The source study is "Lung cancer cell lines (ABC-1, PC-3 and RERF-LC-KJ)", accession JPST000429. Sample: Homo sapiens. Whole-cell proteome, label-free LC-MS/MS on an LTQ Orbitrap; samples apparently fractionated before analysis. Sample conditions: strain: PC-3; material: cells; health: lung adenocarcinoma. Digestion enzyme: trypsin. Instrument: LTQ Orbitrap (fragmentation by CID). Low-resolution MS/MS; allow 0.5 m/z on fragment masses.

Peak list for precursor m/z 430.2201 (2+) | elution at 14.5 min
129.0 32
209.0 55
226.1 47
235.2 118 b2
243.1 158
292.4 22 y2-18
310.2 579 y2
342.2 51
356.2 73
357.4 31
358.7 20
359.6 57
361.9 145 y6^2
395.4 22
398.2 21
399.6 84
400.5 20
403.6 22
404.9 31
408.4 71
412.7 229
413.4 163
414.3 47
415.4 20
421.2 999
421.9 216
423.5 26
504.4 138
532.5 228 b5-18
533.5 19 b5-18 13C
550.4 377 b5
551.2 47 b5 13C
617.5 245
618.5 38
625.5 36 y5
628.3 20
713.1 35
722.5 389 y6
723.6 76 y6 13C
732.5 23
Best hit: HPVSEYK (probable, 95%)
Modified residues: none; Mass error: +2.4 ppm; Intensity explained: 40%; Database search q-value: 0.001; From protein: Procollagen galactosyltransferase 1 (COLGALT1, Q8NBJ5); Observed mass: 858.426 Da